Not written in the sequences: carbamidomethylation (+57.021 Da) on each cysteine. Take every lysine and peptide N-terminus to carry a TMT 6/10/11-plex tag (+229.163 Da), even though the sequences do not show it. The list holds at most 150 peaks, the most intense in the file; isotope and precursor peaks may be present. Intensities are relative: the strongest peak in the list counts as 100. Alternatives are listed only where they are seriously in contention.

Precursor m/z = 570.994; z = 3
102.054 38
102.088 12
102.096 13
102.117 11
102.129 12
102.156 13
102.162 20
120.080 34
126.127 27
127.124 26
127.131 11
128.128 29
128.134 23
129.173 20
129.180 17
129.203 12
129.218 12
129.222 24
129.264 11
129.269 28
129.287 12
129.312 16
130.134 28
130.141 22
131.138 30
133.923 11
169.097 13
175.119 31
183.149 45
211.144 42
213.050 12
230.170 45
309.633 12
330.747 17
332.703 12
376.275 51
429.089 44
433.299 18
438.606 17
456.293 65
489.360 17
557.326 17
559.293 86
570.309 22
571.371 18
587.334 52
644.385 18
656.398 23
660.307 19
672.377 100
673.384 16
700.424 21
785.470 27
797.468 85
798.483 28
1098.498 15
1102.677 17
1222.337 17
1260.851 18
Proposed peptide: EAELLEPLMPAIR
ID confidence: 99%
Also possible: none in contention
Formula: C74[13C]4H132N17[15N]O22S | Monoisotopic mass: 1709.9589 Da | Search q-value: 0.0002 | Taxon: Rattus norvegicus | Measured neutral mass: 1709.960 Da
Labelled peaks: 102.054 = E immonium, 126.127 = reporter, 127.124 = reporter, 127.131 = reporter, 128.128 = reporter, 128.134 = reporter, 130.134 = reporter, 130.141 = reporter, 131.138 = reporter, 169.097 = internal PA, 175.119 = y_1, 183.149 = internal PL-CO, 211.144 = internal PL, 230.170 = intact tag, 456.293 = y_4, 559.293 = b_3, 587.334 = y_5, 644.385 = a_4, 672.377 = b_4, 673.384 = b_4+i, 700.424 = y_6, 785.470 = b_5, 797.468 = y_7

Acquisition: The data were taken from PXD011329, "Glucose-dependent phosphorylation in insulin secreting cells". The biological source of the sample is Rattus norvegicus. Proteolysis: trypsin. Mass spectrometer: LTQ Orbitrap Elite.